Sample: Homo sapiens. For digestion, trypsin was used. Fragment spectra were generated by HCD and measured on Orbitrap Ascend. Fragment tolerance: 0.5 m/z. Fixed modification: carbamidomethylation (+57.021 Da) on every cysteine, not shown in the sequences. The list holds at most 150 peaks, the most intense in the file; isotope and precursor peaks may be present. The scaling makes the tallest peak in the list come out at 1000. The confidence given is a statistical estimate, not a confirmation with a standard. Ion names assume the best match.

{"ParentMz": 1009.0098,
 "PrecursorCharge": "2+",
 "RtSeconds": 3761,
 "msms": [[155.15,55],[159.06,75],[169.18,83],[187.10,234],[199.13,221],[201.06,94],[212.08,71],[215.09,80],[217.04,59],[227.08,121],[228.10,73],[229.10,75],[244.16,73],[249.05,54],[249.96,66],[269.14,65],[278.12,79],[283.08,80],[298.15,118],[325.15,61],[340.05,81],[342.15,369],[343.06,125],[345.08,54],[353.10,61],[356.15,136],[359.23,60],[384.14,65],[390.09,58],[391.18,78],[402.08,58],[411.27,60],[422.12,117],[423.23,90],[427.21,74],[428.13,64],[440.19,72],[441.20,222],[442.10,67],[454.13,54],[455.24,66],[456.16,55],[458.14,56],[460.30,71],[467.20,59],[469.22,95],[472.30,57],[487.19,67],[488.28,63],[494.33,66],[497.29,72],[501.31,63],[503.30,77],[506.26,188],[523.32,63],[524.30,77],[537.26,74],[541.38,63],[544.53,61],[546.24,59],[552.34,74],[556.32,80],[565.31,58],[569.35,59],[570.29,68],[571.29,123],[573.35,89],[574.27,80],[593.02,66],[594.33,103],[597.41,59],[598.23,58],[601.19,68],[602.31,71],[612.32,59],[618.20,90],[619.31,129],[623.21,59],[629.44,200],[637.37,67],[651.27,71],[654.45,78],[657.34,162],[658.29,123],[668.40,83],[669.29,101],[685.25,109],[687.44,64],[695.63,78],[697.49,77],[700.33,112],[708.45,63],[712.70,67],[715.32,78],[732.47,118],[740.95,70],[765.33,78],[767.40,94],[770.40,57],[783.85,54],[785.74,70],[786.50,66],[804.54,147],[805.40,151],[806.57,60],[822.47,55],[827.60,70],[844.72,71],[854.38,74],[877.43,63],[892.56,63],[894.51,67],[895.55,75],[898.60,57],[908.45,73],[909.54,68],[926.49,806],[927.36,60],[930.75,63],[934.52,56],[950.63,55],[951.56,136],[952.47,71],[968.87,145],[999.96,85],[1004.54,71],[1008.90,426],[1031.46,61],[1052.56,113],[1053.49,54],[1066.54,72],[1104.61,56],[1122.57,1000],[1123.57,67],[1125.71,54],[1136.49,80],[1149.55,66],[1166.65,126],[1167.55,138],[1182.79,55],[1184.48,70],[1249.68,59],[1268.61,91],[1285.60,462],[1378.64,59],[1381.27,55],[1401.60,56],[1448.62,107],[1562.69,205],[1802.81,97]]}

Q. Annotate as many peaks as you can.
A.
155.15,y1
199.13,a2
227.08,b2
269.14,y2
342.15,b3
356.15,y3
427.21,a4
455.24,b4
469.22,y4
541.38,a5
552.34,b5-NH3
569.35,b5
612.32,y5-NH3
629.44,y5
700.33,y6
715.32,b6-NH3
732.47,b6
877.43,b7-H2O
895.55,b7
908.45,y8-H2O
926.49,y8
927.36,y8 isotope
999.96,prec-H2O++
1104.61,y10-H2O
1122.57,y10
1123.57,y10 isotope
1268.61,y11-NH3
1285.60,y11
1448.62,y12
1562.69,y13

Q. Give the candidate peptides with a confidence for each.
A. {"IIDINYYPVPEACLSNK[Label:13C(6)15N(2)]": 0.99}

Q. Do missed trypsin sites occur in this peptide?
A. Count: 0.

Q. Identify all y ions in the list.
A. y1, y2, y3, y4, y5, y6, y8, y10, y11, y12 and y13.